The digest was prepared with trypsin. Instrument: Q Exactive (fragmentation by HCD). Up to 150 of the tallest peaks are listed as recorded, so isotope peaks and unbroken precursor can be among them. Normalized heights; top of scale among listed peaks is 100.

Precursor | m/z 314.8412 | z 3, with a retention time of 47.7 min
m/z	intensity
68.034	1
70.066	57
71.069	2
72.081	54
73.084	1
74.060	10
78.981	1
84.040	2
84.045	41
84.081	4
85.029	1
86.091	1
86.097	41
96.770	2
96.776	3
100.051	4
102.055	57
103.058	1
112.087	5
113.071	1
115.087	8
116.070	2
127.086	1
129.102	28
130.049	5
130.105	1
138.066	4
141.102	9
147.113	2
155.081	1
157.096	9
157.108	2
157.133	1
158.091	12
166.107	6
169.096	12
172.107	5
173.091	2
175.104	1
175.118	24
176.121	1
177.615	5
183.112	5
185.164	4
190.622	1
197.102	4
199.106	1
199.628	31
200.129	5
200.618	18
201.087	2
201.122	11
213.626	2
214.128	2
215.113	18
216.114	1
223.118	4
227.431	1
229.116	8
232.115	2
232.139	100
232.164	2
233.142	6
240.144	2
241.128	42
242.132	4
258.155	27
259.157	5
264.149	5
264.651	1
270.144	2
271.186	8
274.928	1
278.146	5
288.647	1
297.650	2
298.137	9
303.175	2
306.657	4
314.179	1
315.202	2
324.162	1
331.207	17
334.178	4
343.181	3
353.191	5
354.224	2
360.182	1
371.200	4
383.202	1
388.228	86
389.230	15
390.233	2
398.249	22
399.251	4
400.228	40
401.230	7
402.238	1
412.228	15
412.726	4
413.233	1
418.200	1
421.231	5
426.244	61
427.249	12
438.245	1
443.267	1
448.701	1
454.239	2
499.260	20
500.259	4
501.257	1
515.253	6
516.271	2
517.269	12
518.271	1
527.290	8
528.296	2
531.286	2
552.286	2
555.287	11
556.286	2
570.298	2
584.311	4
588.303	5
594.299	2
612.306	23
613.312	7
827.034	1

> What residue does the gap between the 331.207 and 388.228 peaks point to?
The peaks are 57.021 apart, matching glycine (G) with residue mass 57.021.

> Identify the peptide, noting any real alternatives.
TRPAEGVGR - near certain

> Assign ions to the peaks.
y1 +R	175.118
y2 +G	232.139
y3 +V	331.207
y3^2	166.107
y4 +G	388.228
y5 +E	517.269
y6 +A	588.303
y7^2 +P	343.181
y8^2 +R	421.231
b2 +TR	258.155
b4 +PA	426.244
b4^2	213.626
b5 +E	555.287
b5^2	278.146
b6 +G	612.306
b6^2	306.657
y1-18	157.108
y1-17	158.091
y2-18	214.128
y2-17	215.113
y4-17	371.200
y5-18	499.260
y6-18	570.298
y7-18^2	334.178
y8-18^2	412.228
b2-18	240.144
b2-17	241.128
b6-18	594.299
b6-18^2	297.650
a1	74.060
a4	398.249
a5	527.290
a6	584.311
internal GV-28	129.102
internal PA-28	141.102
internal GV	157.096
internal PA	169.096
internal AE-28	173.091
internal AE	201.087
internal PAE	298.137
internal RPAE	454.239
imm P	70.066
imm V	72.081
imm E-18	84.045
imm E	102.055
imm R-17	112.087
imm P 13C	71.069
imm V 13C	73.084
imm E 13C	103.058
internal GV-28 13C	130.105
y1 13C	176.121
y2-17 13C	216.114
y2 13C	233.142
b2-17 13C	242.132
b2 13C	259.157
y4 13C	389.230
y4 13C2	390.233
a4 13C	399.251
y8-18^2 13C	412.726
b4 13C	427.249
y5-18 13C	500.259
y5-18 13C2	501.257
y5 13C	518.271
a5 13C	528.296
b5 13C	556.286
b6 13C	613.312

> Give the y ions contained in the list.
y1, y2, y3, y4, y5, y6, y7 and y8.

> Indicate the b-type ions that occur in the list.
b2, b4, b5 and b6.